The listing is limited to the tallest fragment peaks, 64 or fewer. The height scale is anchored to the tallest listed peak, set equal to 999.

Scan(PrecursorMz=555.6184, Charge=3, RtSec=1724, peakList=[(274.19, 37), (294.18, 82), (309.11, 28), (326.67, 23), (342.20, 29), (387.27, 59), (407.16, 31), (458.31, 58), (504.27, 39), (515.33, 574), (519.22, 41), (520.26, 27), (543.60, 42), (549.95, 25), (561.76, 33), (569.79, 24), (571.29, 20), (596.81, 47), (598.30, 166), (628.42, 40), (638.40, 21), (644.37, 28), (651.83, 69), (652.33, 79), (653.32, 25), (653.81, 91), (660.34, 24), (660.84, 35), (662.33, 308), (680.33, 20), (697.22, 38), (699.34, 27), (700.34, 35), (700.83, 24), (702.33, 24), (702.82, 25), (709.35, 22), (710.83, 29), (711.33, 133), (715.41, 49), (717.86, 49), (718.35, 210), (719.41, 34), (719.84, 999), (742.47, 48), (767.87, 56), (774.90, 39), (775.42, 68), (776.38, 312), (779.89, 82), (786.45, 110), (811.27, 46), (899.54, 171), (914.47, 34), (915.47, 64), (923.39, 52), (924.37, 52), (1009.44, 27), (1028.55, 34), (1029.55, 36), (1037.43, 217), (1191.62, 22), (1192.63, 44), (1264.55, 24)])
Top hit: LLDQGMAGDNIGALVR, carrying a sodium ion in place of a proton (+21.982 Da) at an undetermined site
Confidence in the match: strong
Fragment matches:
274.19  y2
387.27  y3
458.31  y4
515.33  y5
628.42  y6
504.27  y10(2+)
569.79  y11(2+)
598.30  y12(2+)
662.33  y13(2+)
719.84  y14(2+)
776.38  y15(2+)
342.20  b3
923.39  b9
1037.43  b10
653.32  y13-H2O(2+)
653.81  y13-NH3(2+)
710.83  y14-H2O(2+)
711.33  y14-NH3(2+)
767.87  y15-NH3(2+)
1009.44  a10

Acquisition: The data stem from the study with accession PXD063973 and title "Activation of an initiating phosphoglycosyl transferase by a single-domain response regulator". Sample from Myxococcus xanthus DK 1622. Recorded for this sample: strain: DK1622 background; material: cells. The proteins underwent trypsin digestion. Spectra were recorded on Orbitrap Exploris 480 using HCD fragmentation.